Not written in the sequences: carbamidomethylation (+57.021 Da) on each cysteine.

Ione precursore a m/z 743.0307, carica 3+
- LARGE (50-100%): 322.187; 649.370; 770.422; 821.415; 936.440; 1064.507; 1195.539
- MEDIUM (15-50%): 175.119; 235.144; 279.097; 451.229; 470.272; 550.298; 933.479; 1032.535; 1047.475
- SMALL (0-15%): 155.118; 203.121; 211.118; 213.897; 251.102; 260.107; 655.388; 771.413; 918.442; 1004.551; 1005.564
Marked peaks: 936.440 = y8; 1195.539 = y10; 821.415 = y7; 322.187 = y2; 1064.507 = y9; 649.370 = y5; 770.422 = b7; 175.119 = y1; 1047.475 = y9-NH3; 279.097 = internal DY; 451.229 = y3; 933.479 = b8; 550.298 = y4; 470.272 = b4; 211.118 = b2-NH3; 655.388 = b6; 251.102 = internal DY-CO; 260.107 = internal MQ
ID: ARLEGKDYVMQDGDVVEFR
Confidence: 0.99
Not ruled out: -
Formula: C96H151N27O32S
Explained intensity: 84%
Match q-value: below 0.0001
Measured neutral mass: 2226.070 Da

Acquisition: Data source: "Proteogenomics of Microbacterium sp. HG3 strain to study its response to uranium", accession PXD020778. Taxonomy: Microbacterium sp. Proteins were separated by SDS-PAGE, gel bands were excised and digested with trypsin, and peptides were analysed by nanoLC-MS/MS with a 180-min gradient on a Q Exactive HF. The sample: strain: HG3. Protease used: trypsin. Spectrometer: Q Exactive HF.